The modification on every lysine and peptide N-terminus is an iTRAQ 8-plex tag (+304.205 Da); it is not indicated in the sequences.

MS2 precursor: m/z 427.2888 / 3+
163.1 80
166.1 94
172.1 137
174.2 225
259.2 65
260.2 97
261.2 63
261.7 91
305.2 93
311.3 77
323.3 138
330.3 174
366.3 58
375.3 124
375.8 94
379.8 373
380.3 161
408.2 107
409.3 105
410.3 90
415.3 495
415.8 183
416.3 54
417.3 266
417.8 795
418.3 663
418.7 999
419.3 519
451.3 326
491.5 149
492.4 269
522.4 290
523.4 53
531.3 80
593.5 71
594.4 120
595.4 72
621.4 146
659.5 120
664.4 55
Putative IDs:
1) ILGAVAK (0.50)
2) IIGAVAK (0.50)
Neutral mass: 1278.845 Da
Matched peaks (best match): b1 = 418.3; b6 2+ = 415.3; b5 2+ = 379.8; y1 = 451.3; y2 = 522.4; b4 2+ = 330.3; y3 = 621.4; y5 2+ = 375.3; b4 = 659.5; y2 2+ = 261.7; b2 = 531.3; y3 2+ = 311.3; y5-H2O 2+ = 366.3; y2 isotope = 523.4

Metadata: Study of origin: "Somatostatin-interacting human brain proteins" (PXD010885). Origin (species): Homo sapiens. Conditions of this sample: material: brain frontal lobe extract; clinical group: non-dementia postmortem; extract: streptavidin affinity capture eluate with biotinylated somatostatin peptide baits; mixed baits: SST28, SST14, SST14Δ7–10 control. The digest was prepared with trypsin. Mass spectrometer Orbitrap Fusion ETD, fragmentation CID. The fragment scans are low resolution (about ±0.5 m/z).